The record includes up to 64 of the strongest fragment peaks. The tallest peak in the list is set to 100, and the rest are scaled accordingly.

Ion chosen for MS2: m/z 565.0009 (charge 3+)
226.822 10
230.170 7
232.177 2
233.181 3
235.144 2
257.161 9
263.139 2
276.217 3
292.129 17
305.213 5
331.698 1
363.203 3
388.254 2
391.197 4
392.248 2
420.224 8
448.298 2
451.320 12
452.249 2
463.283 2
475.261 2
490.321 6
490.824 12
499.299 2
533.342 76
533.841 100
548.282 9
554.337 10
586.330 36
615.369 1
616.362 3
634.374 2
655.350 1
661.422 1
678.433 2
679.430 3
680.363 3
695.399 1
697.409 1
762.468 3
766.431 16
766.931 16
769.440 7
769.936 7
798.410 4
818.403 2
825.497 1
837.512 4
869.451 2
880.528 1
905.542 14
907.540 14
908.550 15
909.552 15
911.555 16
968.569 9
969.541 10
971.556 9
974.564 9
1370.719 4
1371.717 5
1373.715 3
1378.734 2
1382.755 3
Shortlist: {"(+304.21)-SK(+304.21)APN(+0.98)SPVAGR": "tentative, 55%", "none of these": "tentative, 45%"}
Precursor neutral mass: 1691.981 Da
Explained peaks: 305.213 (tag ion), 391.197 (y8-17(2+)), 392.248 (b1), 448.298 (b3(2+)), 499.299 (y5), 554.337 (b5(2+)), 586.330 (y6), 798.410 (y8), 869.451 (y9)

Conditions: The proteins underwent trypsin digestion. Measured on Orbitrap Fusion Lumos.